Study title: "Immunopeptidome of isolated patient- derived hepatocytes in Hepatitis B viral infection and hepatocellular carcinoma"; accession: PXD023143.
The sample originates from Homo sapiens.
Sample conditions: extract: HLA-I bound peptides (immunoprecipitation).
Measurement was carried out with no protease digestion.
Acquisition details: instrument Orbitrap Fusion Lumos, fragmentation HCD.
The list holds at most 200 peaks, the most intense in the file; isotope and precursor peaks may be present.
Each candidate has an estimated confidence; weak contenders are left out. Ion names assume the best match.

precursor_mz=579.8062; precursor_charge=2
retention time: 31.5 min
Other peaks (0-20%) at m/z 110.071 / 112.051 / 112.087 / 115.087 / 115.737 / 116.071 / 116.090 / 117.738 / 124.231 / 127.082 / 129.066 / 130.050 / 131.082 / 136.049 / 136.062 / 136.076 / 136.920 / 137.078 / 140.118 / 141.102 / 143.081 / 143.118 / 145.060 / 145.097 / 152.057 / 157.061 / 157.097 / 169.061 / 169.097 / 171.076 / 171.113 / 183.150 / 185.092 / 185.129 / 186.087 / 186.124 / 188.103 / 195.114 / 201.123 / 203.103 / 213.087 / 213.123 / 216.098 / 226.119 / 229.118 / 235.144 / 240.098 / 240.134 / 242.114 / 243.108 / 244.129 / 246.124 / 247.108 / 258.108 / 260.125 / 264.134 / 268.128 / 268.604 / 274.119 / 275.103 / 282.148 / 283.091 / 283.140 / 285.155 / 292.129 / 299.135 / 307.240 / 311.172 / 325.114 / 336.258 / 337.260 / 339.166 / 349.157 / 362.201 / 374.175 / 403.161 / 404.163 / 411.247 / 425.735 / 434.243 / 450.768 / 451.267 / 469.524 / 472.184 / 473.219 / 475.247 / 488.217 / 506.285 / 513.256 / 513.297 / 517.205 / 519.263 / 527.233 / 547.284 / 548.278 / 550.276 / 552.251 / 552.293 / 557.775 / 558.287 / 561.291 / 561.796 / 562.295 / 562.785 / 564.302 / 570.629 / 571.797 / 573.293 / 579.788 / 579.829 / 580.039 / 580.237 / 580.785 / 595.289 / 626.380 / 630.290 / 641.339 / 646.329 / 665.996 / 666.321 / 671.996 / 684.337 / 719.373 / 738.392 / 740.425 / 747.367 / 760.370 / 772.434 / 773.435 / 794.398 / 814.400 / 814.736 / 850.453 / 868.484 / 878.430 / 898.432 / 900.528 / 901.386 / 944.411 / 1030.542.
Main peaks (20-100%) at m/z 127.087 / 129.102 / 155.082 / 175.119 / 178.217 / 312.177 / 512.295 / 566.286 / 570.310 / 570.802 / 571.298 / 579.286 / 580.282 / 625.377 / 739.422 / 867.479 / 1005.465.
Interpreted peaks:
175.119 y1 +R
312.177 y2 +H
411.247 y3 +V
512.295 y4 +T
625.377 y5 +I
739.422 y6 +N
867.479 y7 +Q
434.243 y7 2+
1030.542 y8 +Y
292.129 b2 +QY
850.453 y7-NH3
274.119 b2-H2O
275.103 b2-NH3
403.161 b3-NH3
517.205 b4-NH3
630.290 b5-NH3
264.134 a2
570.802 precursor-H2O 2+
451.267 int ITVH
110.071 immonium H
112.087 immonium R-NH3
136.076 immonium Y
404.163 b3-NH3 13C
513.297 y4 13C
626.380 y5 13C
740.425 y6 13C
868.484 y7 13C
Possible sequences:
#1 QYQNITVHR (confidence 99%)
Formula: C50H79N17O15; Calculated mass: 1157.5942 Da; Matched intensity: 29%; Bonds covered: 8 of 8; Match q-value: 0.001; Protein match: X-ray repair cross-complementing protein 5 (XRCC5, P13010); Location: 73-81; Species: Homo sapiens